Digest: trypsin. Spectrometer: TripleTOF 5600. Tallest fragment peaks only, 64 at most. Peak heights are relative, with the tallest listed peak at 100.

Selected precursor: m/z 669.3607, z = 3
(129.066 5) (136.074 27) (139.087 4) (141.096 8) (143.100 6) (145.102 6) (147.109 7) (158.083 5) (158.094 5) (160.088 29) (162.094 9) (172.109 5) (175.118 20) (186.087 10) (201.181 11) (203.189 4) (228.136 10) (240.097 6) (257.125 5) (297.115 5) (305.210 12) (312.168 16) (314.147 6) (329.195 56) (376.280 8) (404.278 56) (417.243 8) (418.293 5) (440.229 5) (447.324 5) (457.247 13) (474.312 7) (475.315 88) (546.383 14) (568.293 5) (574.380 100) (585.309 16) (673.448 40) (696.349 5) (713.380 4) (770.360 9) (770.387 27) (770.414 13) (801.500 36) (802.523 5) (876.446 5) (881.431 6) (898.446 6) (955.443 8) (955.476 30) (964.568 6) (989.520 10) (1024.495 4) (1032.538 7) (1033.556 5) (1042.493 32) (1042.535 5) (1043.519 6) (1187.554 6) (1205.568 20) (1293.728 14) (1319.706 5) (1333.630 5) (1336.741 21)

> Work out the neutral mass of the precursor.
2005.060 Da, where the mass equals 3 times (m/z − 1.00728).

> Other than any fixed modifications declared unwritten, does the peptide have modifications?
Modified: yes (an iTRAQ 8-plex tag on the N-terminus).

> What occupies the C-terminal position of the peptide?
Arginine, symbol R.

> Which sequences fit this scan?
- (itraq8)-VAVVQYSGQGQQQPGR 0.99

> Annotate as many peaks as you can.
Y immonium	136.074
y(1)-NH3	158.094
y(1)	175.118
GQ internal	186.087
QQ internal	257.125
tag ion	305.210
y(3)-NH3	312.168
QGQ internal	314.147
y(3)	329.195
a(1)	376.280
b(1)	404.278
y(4)-NH3	440.229
a(2)	447.324
y(4)	457.247
b(2)	475.315
a(3)	546.383
y(5)-NH3	568.293
b(3)	574.380
y(5)	585.309
b(4)	673.448
y(6)-NH3	696.349
y(6)	713.380
y(7)	770.387
b(5)	801.500
y(8)-NH3	881.431
y(8)	898.446
y(9)	955.476
b(6)	964.568
y(10)-H2O	1024.495
y(10)	1042.493
y(11)-H2O	1187.554
y(11)	1205.568
b(10)	1293.728
y(12)	1333.630

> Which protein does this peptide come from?
Collagen alpha-1(VI) chain (Col6a1, Q04857), residues 870 to 885.

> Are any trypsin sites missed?
None present.